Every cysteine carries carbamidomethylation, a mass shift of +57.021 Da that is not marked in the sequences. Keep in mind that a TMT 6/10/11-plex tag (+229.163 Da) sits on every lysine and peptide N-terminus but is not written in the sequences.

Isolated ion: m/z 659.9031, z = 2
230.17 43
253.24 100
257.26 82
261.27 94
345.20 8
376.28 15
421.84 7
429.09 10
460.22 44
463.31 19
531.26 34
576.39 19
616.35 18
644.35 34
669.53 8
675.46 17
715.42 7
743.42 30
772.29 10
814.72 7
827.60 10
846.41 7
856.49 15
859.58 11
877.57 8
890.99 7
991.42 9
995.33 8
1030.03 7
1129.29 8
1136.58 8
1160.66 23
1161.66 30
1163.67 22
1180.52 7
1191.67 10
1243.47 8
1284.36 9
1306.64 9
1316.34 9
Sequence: DDAIVLSK [99%]
Elemental formula: C53[13C]8H105N11[15N]2O18; Mass error: +0.5 ppm; Explained intensity: 38%; Bond coverage: 7 of 7; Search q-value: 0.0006; Protein: Dolichyl-diphosphooligosaccharide--protein glycosyltransferase subunit 2 (MGAL_10B046486, A0A8B6DX16); Protein positions: 311-318; Precursor neutral mass: 1317.792 Da; Residues whose order the peaks leave open: none
Peak identities:
376.28	y1+
463.31	y2+
576.39	y3+
675.46	y4+
859.58	y6+
345.20	b1+
460.22	b2+
531.26	b3+
644.35	b4+
743.42	b5+
856.49	b6+
616.35	a4+
715.42	a5+
230.17	cleaved tag

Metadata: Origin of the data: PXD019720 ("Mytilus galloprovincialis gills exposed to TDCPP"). Species of origin: Mytilus galloprovincialis. Experimental condition: run type: fraction series; material: gills; mixed conditions: control, solvent control (acetone) and TDCPP 10 µg/L at 7 and 28 days; extract: high pH reversed-phase peptide fraction; fraction: fraction 3. The peptides result from digestion with trypsin. Spectra were acquired on LTQ Orbitrap Elite.